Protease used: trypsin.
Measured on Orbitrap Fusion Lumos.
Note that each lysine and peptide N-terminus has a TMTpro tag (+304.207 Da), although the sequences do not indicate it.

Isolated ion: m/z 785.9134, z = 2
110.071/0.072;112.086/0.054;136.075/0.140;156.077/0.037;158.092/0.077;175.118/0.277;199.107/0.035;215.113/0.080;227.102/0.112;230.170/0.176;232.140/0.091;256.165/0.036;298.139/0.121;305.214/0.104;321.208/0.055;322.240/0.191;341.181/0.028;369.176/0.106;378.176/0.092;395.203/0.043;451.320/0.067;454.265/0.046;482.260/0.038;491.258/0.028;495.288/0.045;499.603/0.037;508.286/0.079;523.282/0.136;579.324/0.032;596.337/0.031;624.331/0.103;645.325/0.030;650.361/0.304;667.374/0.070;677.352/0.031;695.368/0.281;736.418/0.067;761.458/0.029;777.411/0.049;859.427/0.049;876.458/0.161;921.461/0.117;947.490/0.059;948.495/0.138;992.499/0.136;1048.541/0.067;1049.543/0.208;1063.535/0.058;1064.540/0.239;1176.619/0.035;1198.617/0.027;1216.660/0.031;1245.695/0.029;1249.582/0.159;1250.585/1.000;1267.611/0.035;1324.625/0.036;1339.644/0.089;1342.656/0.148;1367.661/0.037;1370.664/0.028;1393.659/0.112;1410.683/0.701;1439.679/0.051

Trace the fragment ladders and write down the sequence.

The 2+ precursor ion, m/z 785.9134, has neutral mass 1569.812 Da.

For the y series, read from the C-terminus and start from water plus a proton (19.018):
y1 175.118: +156.100 = R
y2 232.140: +57.022 = G
y3 395.203: +163.063 = Y
y4 508.286: +113.083 = L/I
y5 579.324: +71.038 = A
y6 650.361: +71.037 = A
y8 876.458: +226.097 = a gap that could be E + P
y9 947.490: +71.032 = A
y10 1048.541: +101.051 = T
From: last y ion; to: whole peptide (MH+); difference: 522.28 = a gap that could be A + M(+15.99), or M + S, after taking off the terminal +304.21

We read the b series from the N-terminus, starting from a proton (1.007):
b ion 523.282: +522.275 = a gap that could be A + M(+15.99), or M + S, after taking off the terminal +304.21
b ion 624.331: +101.049 = T
b ion 695.368: +71.037 = A
b ion 921.461: +226.093 = a gap that could be E + P
b ion 992.499: +71.038 = A
b ion 1063.535: +71.036 = A
b ion 1176.619: +113.084 = L/I
From the final b ion to the full peptide (MH+, water subtracted): 376.19 = unidentified residues

Partial sequence: [522.275]TA[226.093]AALYGR. I and L are not distinguished.

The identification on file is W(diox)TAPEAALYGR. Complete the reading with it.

(tmtpro)-W(diox) accounts for the 522.275 gap (calc. 522.276).
PE accounts for the 226.093 gap (calc. 226.095).
Peptide mass: 1569.811 Da (calculated).

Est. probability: 90%
Peaks accounted for: 175.118 [y(1)], 232.140 [y(2)], 395.203 [y(3)], 508.286 [y(4)], 579.324 [y(5)], 650.361 [y(6)], 876.458 [y(8)], 947.490 [y(9)], 1048.541 [y(10)], 523.282 [b(1)], 624.331 [b(2)], 695.368 [b(3)], 921.461 [b(5)], 992.499 [b(6)], 1063.535 [b(7)], 1176.619 [b(8)], 158.092 [y(1)-17], 215.113 [y(2)-17], 378.176 [y(3)-17], 491.258 [y(4)-17], 859.427 [y(8)-17], 677.352 [b(3)-18], 495.288 [a(1)], 596.337 [a(2)], 667.374 [a(3)], 256.165 [internal AAL], 298.139 [internal APE], 369.176 [internal APEA], 482.260 [internal PEAAL], 645.325 [internal PEAALY], 112.086 [immonium R-17], 136.075 [immonium Y], 305.214 [intact tag]